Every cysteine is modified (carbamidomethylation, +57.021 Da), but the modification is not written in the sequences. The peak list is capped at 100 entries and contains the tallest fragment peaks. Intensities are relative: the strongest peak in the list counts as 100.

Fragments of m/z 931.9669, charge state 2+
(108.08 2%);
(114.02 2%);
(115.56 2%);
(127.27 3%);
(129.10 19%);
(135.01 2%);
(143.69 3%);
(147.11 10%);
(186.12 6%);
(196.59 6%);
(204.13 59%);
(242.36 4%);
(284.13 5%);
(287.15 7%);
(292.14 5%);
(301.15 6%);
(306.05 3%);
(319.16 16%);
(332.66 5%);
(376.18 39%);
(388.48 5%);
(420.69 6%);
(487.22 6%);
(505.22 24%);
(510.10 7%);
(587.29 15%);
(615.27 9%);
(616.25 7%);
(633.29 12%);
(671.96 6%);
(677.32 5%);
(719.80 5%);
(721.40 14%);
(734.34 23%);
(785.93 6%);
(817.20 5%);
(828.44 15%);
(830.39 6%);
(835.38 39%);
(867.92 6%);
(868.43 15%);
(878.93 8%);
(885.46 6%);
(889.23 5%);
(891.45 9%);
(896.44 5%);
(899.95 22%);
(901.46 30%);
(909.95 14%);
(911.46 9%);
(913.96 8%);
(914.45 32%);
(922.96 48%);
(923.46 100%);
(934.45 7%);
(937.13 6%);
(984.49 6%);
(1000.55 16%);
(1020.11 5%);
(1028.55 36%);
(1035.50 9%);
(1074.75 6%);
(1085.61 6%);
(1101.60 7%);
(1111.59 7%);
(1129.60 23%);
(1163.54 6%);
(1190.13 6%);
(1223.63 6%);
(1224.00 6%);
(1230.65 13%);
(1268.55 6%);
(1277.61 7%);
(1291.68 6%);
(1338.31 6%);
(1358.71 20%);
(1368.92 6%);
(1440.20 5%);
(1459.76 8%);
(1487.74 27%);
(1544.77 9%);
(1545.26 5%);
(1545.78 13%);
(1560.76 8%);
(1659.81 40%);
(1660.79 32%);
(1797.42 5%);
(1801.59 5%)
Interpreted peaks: {"y1 +K": 147.11, "y2 +G": 204.13, "y3 +D": 319.16, "y4 +G": 376.18, "y5 +E": 505.22, "y6 +Q": 633.29, "y7 +T": 734.34, "y8 +T": 835.38, "y9 +V": 934.45, "y10 +T": 1035.50, "y11 +Q": 1163.54, "b5": 587.29, "b7 +LQ": 828.44, "b9 +TV": 1028.55, "b10 +T": 1129.60, "b11 +T": 1230.65, "b12 +Q": 1358.71, "b13 +E": 1487.74, "b14 +G": 1544.77, "b15 +D": 1659.81, "b15++": 830.39, "y1-H2O": 129.10, "y2-H2O": 186.12, "y3-H2O": 301.15, "y5-H2O": 487.22, "y6-H2O": 615.27, "y6-NH3": 616.25, "b2-NH3": 287.15, "b8-H2O": 911.46, "b10-H2O": 1111.59, "a10": 1101.60, "a13": 1459.76, "prec-H2O++": 922.96, "prec-NH3++": 923.46, "int. GPE": 284.13, "b14 M+1": 1545.78}
Plausible peptides:
1) FRGPELQTVTTQEGDGK | firm, 99%
Modifications: none; Neutral mass: 1861.919 Da

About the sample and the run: Sample conditions: run type: standard. Fragmentation was done with HCD. No biological sample was used; the peptides were synthesised.